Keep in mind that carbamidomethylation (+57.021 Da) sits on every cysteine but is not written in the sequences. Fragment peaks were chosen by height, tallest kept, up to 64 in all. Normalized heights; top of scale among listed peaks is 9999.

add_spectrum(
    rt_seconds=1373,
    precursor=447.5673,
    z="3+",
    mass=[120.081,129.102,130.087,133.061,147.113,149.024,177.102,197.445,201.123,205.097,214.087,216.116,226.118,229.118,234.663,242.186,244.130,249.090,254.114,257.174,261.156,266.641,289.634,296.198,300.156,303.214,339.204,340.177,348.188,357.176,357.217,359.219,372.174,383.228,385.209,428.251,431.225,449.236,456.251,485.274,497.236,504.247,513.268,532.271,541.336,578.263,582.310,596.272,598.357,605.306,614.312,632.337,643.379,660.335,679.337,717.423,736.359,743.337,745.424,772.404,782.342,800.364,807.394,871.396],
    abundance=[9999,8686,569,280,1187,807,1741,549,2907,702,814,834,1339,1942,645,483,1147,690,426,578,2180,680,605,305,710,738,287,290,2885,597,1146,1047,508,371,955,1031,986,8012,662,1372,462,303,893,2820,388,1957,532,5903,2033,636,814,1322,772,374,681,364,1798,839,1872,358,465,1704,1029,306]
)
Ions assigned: 120.081 (immonium F), 129.102 (y1-H2O), 130.087 (y1-NH3), 147.113 (y1), 177.102 (int. GF-CO), 201.123 (int. DL-CO), 205.097 (int. GF), 216.116 (y4-H2O²⁺), 229.118 (int. DL), 242.186 (b2), 244.130 (y2-NH3), 249.090 (int. M[Oxidation]T), 261.156 (y2), 289.634 (y5-H2O²⁺), 300.156 (int. DLA), 339.204 (b3-H2O), 340.177 (y6-CH4SO²⁺), 348.188 (y3), 357.176 (int. DLAG), 357.217 (b3), 372.174 (y6²⁺), 428.251 (int. KDLA), 431.225 (y4-H2O), 449.236 (y4), 532.271 (y5-CH4SO), 541.336 (b5), 578.263 (y5-H2O), 582.310 (y11-CH4SO²⁺), 596.272 (y5), 598.357 (b6), 605.306 (y11-H2O²⁺), 614.312 (y11²⁺), 679.337 (y6-CH4SO), 736.359 (y7-CH4SO), 743.337 (y6), 745.424 (b7), 782.342 (y7-H2O), 800.364 (y7), 871.396 (y8)
Interpretation: IKDLAGFM[Oxidation]TSNK
Confidence: firm
PTMs: oxidation on M8; Formula: C58H97N15O19S; Precursor mass error: -0.4 ppm; Matched intensity: 81%; Cleavages seen: 11 of 11; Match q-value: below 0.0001; From protein: General stress protein FMN-binding split barrel domain-containing protein (SMACR_00802, A0A8S8ZZU6); Position in protein: 87-98; Neutral mass: 1339.680 Da; Order not shown by the fragments: none

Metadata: The sample analysed here came from Sordaria macrospora. Sample conditions: strain: R19027 (wild type); genotype: wild type; genome: PRJNA391581; material: mycelium; time: 7 days; medium: BMM liquid medium; method: trypsin digestion, pH 8. Digestion enzyme: trypsin.